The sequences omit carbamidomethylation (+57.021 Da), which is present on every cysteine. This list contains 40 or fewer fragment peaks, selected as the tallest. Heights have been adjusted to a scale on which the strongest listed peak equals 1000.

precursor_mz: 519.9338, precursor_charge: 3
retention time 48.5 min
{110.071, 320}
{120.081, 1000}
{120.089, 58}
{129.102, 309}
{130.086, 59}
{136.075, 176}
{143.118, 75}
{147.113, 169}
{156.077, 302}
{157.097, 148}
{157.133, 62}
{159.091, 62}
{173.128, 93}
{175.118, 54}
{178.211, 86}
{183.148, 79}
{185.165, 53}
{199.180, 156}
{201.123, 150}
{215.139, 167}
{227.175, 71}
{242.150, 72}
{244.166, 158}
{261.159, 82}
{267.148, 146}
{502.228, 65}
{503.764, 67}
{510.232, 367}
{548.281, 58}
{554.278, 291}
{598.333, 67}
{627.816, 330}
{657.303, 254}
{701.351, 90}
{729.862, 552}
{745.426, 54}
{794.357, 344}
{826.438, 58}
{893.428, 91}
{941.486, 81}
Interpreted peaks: 156.077 is y1+ | 510.232 is y4+ | 657.303 is y5+ | 794.357 is y6+ | 893.428 is y7+ | 503.764 is y8++ | 554.278 is y9++ | 627.816 is y10++ | 701.351 is y11++ | 729.862 is y12++ | 157.097 is b2+ | 129.102 is a2+ | 215.139 is internal TL | 502.228 is internal FPQE | 110.071 is Imm-H | 120.081 is Imm-F
Possible sequences:
#1 VGFFTLVHFPQEH - confident
Molecular formula: C76H104N18O18; Monoisotopic mass: 1556.7776 Da; Precursor error: +1.3 ppm; Bonds covered: 10 of 12; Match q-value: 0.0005

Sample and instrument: Experimental condition: run type: standard; material: synthetic tryptic peptide pool. The instrument in this experiment was Orbitrap Fusion ETD; ions were fragmented by HCD. These are synthetic peptides, not a digest.